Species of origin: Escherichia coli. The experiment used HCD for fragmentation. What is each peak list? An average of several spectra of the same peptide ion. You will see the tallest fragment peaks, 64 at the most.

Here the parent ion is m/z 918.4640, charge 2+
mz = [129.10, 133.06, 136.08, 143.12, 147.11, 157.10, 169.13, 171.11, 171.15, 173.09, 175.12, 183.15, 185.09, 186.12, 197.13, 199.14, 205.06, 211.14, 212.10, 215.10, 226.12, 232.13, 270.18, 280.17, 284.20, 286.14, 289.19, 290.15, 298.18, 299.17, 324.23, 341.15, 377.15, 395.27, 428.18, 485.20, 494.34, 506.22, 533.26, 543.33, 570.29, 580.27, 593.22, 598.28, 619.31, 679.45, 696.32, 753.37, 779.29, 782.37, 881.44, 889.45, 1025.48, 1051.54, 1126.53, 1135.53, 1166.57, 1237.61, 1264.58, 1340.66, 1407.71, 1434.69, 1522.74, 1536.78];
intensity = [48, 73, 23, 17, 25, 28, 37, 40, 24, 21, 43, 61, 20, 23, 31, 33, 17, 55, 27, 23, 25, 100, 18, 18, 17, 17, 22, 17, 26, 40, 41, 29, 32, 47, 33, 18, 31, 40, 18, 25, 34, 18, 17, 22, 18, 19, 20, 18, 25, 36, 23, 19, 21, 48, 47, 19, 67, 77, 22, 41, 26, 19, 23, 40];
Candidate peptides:
1) ATGM[Oxidation]TDADFGKPIIAVVN [90%]
PTMs: oxidation on M4; Formula: C80H130N20O27S; Calculated monoisotopic mass: 1834.9135 Da; From protein: Dihydroxy-acid dehydratase (ilvD, P05791); Location: 24-41; Protein's organism: Escherichia coli
Ions assigned: 232.13 y2 | 133.06 y1 | 377.15 b4 | 212.10 b3-H2O | 779.29 b8 | 215.10 y2-NH3 | 173.09 b2 | 1434.69 b14 | 753.37 b15^2 | 593.22 b6